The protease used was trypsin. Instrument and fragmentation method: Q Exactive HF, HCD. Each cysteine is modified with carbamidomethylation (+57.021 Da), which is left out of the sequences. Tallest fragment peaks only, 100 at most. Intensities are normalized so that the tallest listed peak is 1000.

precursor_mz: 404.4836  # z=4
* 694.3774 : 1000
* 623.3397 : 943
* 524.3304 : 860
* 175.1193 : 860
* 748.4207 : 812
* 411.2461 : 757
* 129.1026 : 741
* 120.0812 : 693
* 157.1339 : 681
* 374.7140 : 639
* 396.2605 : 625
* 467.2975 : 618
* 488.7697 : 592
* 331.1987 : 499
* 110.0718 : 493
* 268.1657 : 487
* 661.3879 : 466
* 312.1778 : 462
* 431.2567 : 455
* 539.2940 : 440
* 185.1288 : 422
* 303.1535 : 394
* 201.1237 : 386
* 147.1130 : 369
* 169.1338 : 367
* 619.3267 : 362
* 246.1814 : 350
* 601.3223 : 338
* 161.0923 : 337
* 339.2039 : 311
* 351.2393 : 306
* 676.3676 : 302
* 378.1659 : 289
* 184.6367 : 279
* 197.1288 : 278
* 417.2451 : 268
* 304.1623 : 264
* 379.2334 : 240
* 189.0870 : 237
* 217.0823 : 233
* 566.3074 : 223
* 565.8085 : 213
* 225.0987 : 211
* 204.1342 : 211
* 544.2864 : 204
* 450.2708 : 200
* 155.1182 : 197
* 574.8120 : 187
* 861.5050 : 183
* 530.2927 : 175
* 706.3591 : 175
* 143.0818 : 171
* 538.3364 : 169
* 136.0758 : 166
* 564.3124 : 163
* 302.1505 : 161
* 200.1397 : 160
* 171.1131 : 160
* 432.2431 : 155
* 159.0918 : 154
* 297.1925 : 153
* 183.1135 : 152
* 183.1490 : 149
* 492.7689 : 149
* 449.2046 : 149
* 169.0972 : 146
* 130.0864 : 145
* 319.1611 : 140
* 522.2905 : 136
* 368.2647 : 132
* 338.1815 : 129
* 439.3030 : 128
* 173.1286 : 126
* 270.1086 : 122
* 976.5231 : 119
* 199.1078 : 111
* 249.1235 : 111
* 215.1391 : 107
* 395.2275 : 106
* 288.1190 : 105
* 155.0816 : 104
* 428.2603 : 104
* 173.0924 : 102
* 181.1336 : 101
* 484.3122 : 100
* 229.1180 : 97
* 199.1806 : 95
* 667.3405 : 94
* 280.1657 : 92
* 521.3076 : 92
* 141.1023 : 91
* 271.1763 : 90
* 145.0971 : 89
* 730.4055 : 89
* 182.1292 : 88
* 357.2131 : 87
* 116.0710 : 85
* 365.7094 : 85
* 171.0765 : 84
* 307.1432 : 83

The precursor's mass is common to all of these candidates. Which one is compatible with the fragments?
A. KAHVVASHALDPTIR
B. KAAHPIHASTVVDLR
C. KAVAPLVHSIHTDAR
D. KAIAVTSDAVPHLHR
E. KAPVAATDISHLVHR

E, namely KAPVAATDISHLVHR.

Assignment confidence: near certain, 99%
What each peak is: immonium H (110.0718), int. AP-CO (141.1023), int. AA (143.0818), int. AT-CO (145.0971), int. AT-H2O (155.0816), int. AP (169.0972), int. PV-CO (169.1338), int. VA (171.1131), int. AT (173.0924), int. IS-CO (173.1286), y1 (175.1193), b2-H2O (182.1292), b2-NH3 (183.1135), int. TD-CO (189.0870), int. PV (197.1288), b2 (200.1397), int. IS (201.1237), int. TD (217.0823), int. SH (225.0987), int. DI (229.1180), int. APV (268.1657), int. ATD-H2O (270.1086), b3-NH3 (280.1657), int. ATD (288.1190), b3 (297.1925), y2 (312.1778), y5^2 (331.1987), int. ISH (338.1815), int. APVA (339.2039), y6-H2O^2 (365.7094), a4 (368.2647), y6^2 (374.7140), b4-NH3 (379.2334), b4 (396.2605), y3 (411.2461), y7^2 (431.2567), a5 (439.3030), b5-NH3 (450.2708), b5 (467.2975), y8^2 (488.7697), b6-NH3 (521.3076), y4 (524.3304), y9-H2O^2 (530.2927), b6 (538.3364), y9^2 (539.2940), y10-H2O^2 (565.8085), y10-H2O^2 iso1 (566.3074), y10^2 (574.8120), y11-H2O^2 (601.3223), y5 (661.3879), y6-H2O (730.4055), y6 (748.4207), y7 (861.5050), y8 (976.5231)